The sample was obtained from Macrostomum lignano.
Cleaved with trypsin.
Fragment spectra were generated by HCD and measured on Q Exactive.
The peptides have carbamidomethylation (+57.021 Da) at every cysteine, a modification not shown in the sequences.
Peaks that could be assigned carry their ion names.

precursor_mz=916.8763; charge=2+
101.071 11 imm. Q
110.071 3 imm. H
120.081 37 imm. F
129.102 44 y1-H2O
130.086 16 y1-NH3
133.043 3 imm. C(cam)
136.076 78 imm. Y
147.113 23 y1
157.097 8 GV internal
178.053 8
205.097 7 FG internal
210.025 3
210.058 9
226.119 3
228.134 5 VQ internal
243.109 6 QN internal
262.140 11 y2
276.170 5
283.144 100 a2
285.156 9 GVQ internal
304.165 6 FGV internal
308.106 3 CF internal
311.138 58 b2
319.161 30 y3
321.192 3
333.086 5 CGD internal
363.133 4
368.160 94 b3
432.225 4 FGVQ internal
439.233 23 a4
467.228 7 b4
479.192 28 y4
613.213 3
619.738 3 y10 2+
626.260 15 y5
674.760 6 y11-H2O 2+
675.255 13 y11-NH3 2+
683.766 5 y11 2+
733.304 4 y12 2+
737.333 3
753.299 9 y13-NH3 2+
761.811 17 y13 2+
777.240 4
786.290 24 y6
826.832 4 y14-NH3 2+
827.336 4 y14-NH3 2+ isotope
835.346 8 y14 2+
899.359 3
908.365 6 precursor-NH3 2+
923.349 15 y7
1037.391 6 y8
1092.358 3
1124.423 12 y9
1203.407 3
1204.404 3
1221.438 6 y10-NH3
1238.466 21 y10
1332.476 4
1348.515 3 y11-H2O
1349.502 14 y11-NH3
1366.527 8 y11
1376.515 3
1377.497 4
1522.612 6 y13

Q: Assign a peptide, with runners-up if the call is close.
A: YFGVQNSNHCFCGDK (very strong)

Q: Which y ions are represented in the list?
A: y1, y2, y3, y4, y5, y6, y7, y8, y9, y10, y11, y12, y13 and y14.